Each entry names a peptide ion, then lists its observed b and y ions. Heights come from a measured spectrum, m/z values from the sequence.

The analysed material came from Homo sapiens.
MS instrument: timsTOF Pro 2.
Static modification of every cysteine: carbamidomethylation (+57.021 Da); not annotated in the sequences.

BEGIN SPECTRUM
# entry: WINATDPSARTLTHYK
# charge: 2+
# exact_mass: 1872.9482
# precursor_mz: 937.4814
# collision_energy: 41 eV
Product m/z | RA | label
414.21 | 86 | b3
447.24 | 100 | y3
485.25 | 80 | b4
586.30 | 43 | b5
701.33 | 37 | b6
885.41 | 47 | b8
989.55 | 37 | y8
1076.58 | 35 | y9
1112.55 | 19 | b10
1173.64 | 29 | y10
1389.71 | 42 | y12
1427.73 | 42 | b13
1564.79 | 73 | b14
1574.79 | 25 | y14
END SPECTRUM

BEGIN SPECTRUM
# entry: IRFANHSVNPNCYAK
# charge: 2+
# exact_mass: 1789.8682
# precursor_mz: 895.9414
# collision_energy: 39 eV
Product m/z | RA | label
541.24 | 100 | y4
602.34 | 49 | b5
752.34 | 57 | y6
925.50 | 54 | b8
1039.54 | 80 | b9
1521.69 | 32 | y13
END SPECTRUM

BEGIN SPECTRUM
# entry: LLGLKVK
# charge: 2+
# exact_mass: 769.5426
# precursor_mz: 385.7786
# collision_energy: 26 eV
Product m/z | RA | label
374.28 | 50 | y3
487.36 | 38 | y4
544.38 | 100 | y5
624.44 | 20 | b6
657.47 | 98 | y6
END SPECTRUM

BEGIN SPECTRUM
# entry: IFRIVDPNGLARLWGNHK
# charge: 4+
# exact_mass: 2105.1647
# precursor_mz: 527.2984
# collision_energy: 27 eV
Product m/z | RA | label
372.72 | 41 | b6^2
417.26 | 21 | b3
491.27 | 51 | y8^2
506.78 | 29 | b9^2
530.34 | 8 | b4
547.81 | 39 | y9^2
576.33 | 32 | y10^2
629.41 | 25 | b5
633.35 | 67 | y11^2
641.32 | 23 | y5
681.87 | 58 | y12^2
739.39 | 33 | y13^2
744.44 | 100 | b6
754.40 | 24 | y6
841.49 | 25 | b7
1012.56 | 29 | b9
END SPECTRUM

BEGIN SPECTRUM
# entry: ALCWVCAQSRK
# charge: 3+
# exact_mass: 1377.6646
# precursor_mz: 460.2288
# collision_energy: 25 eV
Product m/z | RA | label
295.17 | 51 | y5^2
390.25 | 44 | y3
424.72 | 65 | y7^2
517.76 | 78 | y8^2
518.30 | 33 | y4
589.34 | 45 | y5
597.78 | 100 | y9^2
654.32 | 35 | y10^2
749.37 | 57 | y6
848.44 | 47 | y7
1034.52 | 18 | y8
END SPECTRUM

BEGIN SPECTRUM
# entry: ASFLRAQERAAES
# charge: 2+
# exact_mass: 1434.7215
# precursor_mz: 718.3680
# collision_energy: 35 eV
Product m/z | RA | label
235.09 | 49 | y2
306.13 | 40 | y3
306.14 | 34 | b3
533.27 | 100 | y5
575.33 | 46 | b5
646.37 | 29 | b6
662.31 | 27 | y6
774.43 | 51 | b7
790.37 | 33 | y7
861.41 | 65 | y8
903.47 | 42 | b8
END SPECTRUM